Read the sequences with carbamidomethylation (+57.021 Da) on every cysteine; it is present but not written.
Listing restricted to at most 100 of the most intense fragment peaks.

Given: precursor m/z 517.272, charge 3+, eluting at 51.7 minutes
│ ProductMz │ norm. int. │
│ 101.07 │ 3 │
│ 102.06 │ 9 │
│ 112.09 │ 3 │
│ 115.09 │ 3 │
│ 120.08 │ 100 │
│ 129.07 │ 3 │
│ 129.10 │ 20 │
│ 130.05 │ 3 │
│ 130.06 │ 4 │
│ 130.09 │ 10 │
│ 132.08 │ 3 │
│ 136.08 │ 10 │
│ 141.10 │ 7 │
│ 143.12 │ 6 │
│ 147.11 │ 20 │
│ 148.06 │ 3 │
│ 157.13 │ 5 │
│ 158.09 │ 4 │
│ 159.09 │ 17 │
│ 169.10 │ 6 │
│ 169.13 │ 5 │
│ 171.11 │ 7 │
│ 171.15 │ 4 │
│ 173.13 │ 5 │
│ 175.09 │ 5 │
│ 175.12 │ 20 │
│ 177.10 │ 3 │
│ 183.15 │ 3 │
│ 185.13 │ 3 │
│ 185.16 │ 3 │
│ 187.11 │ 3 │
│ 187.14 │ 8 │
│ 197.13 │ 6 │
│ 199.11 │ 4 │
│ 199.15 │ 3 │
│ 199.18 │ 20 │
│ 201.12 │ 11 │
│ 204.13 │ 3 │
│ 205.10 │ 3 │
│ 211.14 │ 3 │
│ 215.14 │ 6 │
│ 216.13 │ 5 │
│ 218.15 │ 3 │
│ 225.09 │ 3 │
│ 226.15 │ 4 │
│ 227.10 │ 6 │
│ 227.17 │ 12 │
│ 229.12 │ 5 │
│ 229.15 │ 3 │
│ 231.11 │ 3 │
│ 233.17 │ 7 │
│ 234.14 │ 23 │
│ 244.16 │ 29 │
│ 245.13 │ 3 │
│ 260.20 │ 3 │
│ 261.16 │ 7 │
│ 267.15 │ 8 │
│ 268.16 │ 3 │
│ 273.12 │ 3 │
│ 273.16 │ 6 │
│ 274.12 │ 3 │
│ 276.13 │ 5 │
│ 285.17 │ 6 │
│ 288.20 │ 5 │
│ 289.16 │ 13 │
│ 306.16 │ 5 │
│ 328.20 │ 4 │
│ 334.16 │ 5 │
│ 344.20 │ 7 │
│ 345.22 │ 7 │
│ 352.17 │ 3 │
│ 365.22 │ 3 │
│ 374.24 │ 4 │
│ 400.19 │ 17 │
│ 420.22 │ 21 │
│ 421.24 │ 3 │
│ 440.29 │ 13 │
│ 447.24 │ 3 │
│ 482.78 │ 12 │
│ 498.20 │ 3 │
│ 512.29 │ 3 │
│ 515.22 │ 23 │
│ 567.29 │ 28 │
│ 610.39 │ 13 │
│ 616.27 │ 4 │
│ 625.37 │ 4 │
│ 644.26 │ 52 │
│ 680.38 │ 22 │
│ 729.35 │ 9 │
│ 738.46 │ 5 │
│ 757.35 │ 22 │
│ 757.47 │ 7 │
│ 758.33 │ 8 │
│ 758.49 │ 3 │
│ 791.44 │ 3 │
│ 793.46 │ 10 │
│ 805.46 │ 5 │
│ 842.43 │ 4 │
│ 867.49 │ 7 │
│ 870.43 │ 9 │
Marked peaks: y1+ +K = 147.11, y2+ +S = 234.14, y3+ +W = 420.22, y4+ +F = 567.29, y5+ +I = 680.38, y6+ +L = 793.46, b2+ +RQ = 285.17, b3+ +D = 400.19, b4+ +N[Deamidated] = 515.22, b5+ +E = 644.26, b6+ +I = 757.35, b7+ +L = 870.43, y1-H2O+ = 129.10, y1-NH3+ = 130.09, y2-H2O+ = 216.13, b4-NH3+ = 498.20, a5+ = 616.27, a6+ = 729.35, a7+ = 842.43, internal IL-CO = 199.18, internal IL = 227.17, internal IF-CO = 233.17, internal IF = 261.16, internal WS = 274.12, internal FW-CO = 306.16, internal FW = 334.16, internal LIF = 374.24, Imm-Q = 101.07, Imm-E = 102.06, Imm-R-NH3 = 112.09, Imm-F = 120.08, Imm-W = 159.09
Candidates: {"RQDN[Deamidated]EILIFWSK": "near certain"}
Formula: C71H108N18O21
Calculated monoisotopic mass: 1548.7936 Da
Matched intensity: 57%
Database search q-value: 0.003
Precursor neutral mass: 1548.794 Da
Residues whose order the peaks leave open: R1-Q2

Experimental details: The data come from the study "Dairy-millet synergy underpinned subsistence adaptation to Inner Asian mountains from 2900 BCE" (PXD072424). The sample under study is from Homo sapiens. Recorded for this sample: material: dental calculus; extract: EDTA demineralization, FASP tryptic digest. Proteins were digested with trypsin. Analysis was carried out on Q Exactive HF.